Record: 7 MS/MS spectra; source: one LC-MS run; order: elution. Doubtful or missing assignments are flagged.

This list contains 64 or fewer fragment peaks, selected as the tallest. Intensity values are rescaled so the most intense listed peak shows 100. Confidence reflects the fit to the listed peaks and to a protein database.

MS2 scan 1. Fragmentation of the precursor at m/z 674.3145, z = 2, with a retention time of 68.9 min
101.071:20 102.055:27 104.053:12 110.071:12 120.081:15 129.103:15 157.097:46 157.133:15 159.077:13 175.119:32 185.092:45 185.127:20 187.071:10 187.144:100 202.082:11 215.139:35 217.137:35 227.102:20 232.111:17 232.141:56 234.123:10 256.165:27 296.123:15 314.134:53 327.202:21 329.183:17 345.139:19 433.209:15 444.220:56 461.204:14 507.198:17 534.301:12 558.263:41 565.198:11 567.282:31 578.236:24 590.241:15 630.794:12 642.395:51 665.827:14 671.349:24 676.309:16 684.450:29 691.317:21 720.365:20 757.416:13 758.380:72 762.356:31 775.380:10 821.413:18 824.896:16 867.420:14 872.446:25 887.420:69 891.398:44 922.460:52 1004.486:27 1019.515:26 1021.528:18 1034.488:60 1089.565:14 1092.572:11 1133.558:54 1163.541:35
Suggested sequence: SPEFESLNPN(+0.98)GR (0.99)
Assignments:
y1	175.119
y2	232.141
y4	444.220
y5	558.263
y6	671.349
y7	758.380
y8	887.420
y9	1034.488
y10	1163.541
y11++	630.794
b2	185.092
b3	314.134
b4	461.204
b5	590.241
b3-H2O	296.123
a2	157.097
a4	433.209
E immonium	102.055
F immonium	120.081

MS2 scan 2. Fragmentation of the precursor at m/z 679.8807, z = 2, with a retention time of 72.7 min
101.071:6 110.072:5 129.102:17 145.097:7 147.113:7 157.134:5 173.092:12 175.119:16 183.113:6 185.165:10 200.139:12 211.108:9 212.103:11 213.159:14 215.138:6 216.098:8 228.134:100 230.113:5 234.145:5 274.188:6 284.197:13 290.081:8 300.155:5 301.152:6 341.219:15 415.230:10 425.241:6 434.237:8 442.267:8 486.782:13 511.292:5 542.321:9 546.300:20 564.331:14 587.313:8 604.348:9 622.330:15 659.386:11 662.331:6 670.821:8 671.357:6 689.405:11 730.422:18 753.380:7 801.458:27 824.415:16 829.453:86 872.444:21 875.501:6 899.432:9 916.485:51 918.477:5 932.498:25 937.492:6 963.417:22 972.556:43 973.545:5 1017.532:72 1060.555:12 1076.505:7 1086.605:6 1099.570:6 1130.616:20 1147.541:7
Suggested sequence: LNITSPQGLATSR with an M+1 precursor (0.99)
Assignments:
y1	175.119
y4	434.237
y8	829.453
y8++	415.230
y9	916.485
y10	1017.532
y11	1130.616
b2	228.134
b3	341.219
b4	442.267
y6-NH3	587.313
b2-NH3	211.108
b4-NH3	425.241
b5-H2O	511.292
a2	200.139
AT-CO internal	145.097
AT internal	173.092
IT internal	215.138
Q immonium	101.071

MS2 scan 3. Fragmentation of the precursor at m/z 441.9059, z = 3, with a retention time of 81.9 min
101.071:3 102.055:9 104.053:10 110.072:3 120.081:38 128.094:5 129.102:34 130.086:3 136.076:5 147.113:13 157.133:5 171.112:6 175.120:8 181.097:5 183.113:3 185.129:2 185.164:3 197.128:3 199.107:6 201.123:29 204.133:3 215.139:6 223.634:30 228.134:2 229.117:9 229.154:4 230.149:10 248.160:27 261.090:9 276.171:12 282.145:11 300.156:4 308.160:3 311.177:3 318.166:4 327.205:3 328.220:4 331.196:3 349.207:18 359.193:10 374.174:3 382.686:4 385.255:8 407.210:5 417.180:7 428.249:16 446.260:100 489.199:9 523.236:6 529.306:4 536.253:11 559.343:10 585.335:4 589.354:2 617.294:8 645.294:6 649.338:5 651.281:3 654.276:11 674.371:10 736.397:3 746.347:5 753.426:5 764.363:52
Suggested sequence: FKMELDIPTTK with an M+1 precursor (0.99)
Assignments:
y1	147.113
y2	248.160
y3	349.207
y4	446.260
y4++	223.634
y5	559.343
y6	674.371
b2	276.171
b3	407.210
b4	536.253
b5	649.338
b6	764.363
b6++	382.686
y1-H2O	129.102
y1-NH3	130.086
y2-H2O	230.149
y3-H2O	331.196
y4-H2O	428.249
b6-H2O	746.347
b6-NH3++	374.174
PT-CO internal	171.112
PT-H2O internal	181.097
PT internal	199.107
LD-CO internal	201.123
LD internal	229.117
ME internal	261.090
PTT-H2O internal	282.145
PTT internal	300.156
MELD internal	489.199
E immonium	102.055
M immonium	104.053
F immonium	120.081

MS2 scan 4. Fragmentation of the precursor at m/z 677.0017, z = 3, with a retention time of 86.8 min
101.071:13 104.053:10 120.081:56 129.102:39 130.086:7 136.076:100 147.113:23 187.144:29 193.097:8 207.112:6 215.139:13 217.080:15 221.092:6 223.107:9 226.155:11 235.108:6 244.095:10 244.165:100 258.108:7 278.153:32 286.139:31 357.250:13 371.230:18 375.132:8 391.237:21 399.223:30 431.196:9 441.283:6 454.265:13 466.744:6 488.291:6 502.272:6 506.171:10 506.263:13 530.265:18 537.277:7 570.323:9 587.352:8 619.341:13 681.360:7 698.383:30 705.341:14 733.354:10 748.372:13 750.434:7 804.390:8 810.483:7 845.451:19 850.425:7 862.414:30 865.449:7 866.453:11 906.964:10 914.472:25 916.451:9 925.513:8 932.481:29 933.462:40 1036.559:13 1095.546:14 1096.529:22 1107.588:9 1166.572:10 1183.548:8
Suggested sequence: KALQEQFSYANEMMIPK with an M+1 precursor (0.99)
Assignments:
y1	147.113
y2	244.165
y3	357.250
y4	488.291
y6	748.372
y7	862.414
y8	933.462
y9	1096.529
y10	1183.548
b4	441.283
b5	570.323
b6	698.383
b7	845.451
b8	932.481
b8++	466.744
b9	1095.546
b10	1166.572
b12++	705.341
y1-H2O	129.102
y1-NH3	130.086
y2-H2O	226.155
b6-NH3	681.360
b8-H2O	914.472
FS-CO internal	207.112
FS internal	235.108
NE internal	244.095
QE internal	258.108
NEM internal	375.132
NEMM internal	506.171
Q immonium	101.071
M immonium	104.053
F immonium	120.081
Y immonium	136.076

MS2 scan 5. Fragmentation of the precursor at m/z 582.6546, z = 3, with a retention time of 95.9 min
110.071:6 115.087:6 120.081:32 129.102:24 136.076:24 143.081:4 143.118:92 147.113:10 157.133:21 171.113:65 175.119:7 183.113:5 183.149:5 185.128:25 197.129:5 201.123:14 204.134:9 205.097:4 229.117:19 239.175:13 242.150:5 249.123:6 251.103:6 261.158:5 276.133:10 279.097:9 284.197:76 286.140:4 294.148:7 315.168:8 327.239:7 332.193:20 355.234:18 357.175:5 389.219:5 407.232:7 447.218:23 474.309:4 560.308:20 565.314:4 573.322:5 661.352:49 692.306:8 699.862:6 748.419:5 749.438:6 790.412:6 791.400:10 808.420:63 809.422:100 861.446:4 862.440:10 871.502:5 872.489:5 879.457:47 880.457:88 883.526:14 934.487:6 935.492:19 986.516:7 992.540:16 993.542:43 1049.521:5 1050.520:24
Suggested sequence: YDIDGAKVPLEVALNK with an M+1 precursor (0.35)
Assignments:
y1	147.113
y2	261.158
y8	883.526
b2	279.097
b8	862.440
y1-H2O	129.102
b15-NH3++	791.400
a2	251.103
Y immonium	136.076

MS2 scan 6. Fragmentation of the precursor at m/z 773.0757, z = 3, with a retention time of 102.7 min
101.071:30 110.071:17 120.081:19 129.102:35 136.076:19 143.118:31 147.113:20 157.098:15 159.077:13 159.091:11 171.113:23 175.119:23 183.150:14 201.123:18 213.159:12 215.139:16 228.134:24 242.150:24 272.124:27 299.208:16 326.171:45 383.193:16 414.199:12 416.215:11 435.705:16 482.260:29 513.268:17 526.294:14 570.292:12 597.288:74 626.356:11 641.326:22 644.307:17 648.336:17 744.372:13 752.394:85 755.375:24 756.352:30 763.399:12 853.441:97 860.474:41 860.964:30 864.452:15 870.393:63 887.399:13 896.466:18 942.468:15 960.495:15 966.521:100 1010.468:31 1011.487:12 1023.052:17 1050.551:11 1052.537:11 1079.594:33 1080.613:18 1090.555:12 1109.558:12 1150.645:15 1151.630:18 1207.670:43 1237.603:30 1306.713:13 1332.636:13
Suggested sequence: VGDPLDPSTQVGAIITPEHLEK with an M+1 precursor (0.99)
Assignments:
y1	147.113
y4	526.294
y6	752.394
y7	853.441
y8	966.521
y9	1079.594
y10	1150.645
y11	1207.670
y16++	860.474
y19++	1023.052
b2	157.098
b3	272.124
b5	482.260
b6	597.288
b10	1010.468
b11	1109.558
b13	1237.603
a2	129.102
IT internal	215.139
QV internal	228.134
GAI internal	242.150
DPL internal	326.171
GDPL internal	383.193
PSTQ internal	414.199
STQV internal	416.215
PSTQV internal	513.268
PSTQVG internal	570.292
Q immonium	101.071
H immonium	110.071

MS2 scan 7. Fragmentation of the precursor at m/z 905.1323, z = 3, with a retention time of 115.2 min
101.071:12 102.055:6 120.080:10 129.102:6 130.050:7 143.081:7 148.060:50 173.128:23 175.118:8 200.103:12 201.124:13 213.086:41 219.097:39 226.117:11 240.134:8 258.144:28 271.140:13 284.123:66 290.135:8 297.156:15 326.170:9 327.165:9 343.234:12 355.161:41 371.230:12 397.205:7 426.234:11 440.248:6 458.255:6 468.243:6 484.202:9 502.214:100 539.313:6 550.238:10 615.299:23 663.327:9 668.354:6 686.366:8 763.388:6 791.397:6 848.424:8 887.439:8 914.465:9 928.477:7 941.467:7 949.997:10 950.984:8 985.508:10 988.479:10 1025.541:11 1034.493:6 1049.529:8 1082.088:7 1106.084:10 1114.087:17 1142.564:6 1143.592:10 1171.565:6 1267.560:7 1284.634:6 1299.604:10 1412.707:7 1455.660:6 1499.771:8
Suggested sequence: SLGLSVELENTKLDEAQAAQLPDAAE with an M+1 precursor (0.90)
Assignments:
y1	148.060
y2	219.097
y3	290.135
y5	502.214
y6	615.299
y22++	1171.565
b2	201.124
b3	258.144
b4	371.230
b5	458.255
b7	686.366
b11	1143.592
b14	1499.771
b17++	914.465
b18++	949.997
b19++	985.508
b20++	1049.529
b21++	1106.084
y1-H2O	130.050
y5-H2O	484.202
b3-H2O	240.134
b5-H2O	440.248
b6-H2O	539.313
b7-H2O	668.354
b18-NH3++	941.467
a2	173.128
a4	343.234
AA internal	143.081
AQ internal	200.103
PD internal	213.086
AQA internal	271.140
PDA internal	284.123
LPD internal	326.170
PDAA internal	355.161
LPDA internal	397.205
Q immonium	101.071
E immonium	102.055

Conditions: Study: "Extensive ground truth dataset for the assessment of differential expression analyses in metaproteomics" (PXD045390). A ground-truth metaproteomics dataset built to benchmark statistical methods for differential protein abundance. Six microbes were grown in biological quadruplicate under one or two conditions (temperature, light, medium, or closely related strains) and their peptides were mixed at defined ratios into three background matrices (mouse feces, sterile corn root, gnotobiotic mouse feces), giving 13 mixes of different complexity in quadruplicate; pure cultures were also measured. The proteins underwent trypsin digestion. Data were collected with HCD fragmentation on Orbitrap Exploris 480.